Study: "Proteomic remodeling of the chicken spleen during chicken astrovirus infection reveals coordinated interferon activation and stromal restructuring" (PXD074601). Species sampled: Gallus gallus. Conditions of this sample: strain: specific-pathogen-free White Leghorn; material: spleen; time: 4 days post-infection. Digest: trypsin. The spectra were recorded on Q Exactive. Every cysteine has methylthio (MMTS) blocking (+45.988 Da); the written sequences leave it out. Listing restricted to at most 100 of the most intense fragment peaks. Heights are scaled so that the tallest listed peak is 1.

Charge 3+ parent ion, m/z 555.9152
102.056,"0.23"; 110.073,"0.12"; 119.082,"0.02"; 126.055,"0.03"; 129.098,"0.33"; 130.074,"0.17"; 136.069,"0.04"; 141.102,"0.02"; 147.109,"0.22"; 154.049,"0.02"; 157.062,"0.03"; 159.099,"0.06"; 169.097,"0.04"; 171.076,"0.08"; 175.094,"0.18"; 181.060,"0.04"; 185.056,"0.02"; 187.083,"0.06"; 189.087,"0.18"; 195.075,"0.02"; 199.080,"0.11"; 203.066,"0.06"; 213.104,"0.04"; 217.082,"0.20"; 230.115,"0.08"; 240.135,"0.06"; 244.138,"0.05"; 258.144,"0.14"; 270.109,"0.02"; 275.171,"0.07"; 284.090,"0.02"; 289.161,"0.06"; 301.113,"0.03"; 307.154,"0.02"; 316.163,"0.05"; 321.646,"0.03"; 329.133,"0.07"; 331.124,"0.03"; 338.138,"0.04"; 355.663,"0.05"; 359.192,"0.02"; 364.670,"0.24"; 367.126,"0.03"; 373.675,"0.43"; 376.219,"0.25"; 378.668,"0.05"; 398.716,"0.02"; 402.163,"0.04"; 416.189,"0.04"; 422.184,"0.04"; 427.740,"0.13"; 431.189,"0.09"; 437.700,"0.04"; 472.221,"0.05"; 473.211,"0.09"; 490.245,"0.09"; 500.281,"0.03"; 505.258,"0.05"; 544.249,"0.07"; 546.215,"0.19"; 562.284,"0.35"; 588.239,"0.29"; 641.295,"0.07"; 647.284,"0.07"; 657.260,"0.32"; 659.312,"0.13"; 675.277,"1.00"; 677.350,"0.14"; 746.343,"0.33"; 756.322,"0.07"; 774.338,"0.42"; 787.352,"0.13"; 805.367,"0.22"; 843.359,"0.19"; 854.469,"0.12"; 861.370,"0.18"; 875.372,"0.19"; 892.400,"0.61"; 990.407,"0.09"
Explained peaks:
275.171	y2 +QK
376.219	y3 +T
505.258	y4 +E
562.284	y5 +G
805.367	y7 +EN
892.400	y8 +S
203.066	b2 +DS
416.189	b4 +GR
473.211	b5 +G
588.239	b6 +D
338.138	b7^2 +S
774.338	b8 +V
861.370	b9 +S
431.189	b9^2
990.407	b10 +E
258.144	y2-NH3
359.192	y3-NH3
787.352	y7-H2O
875.372	y8-NH3
437.700	y8-H2O^2
185.056	b2-H2O
657.260	b7-H2O
329.133	b7-H2O^2
756.322	b8-H2O
378.668	b8-H2O^2
843.359	b9-H2O
422.184	b9-H2O^2
746.343	a8
189.087	internal SE-CO
217.082	internal SE
230.115	internal TQ
301.113	internal ENG
331.124	internal SEN
402.163	internal NGET
102.056	imm. E
Proposed peptides:
#1 DSGRGDSVSENGETQK, 0.99
Modified residues: none | Formula: C63H104N22O31 | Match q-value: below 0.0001 | Protein: Programmed cell death protein 4 (PDCD4, Q98TX3) | Residues: 69-84 | Organism: Gallus gallus | Observed mass: 1664.724 Da | Stretches of unproven order: D1-S2, G3-R4, Q15-K16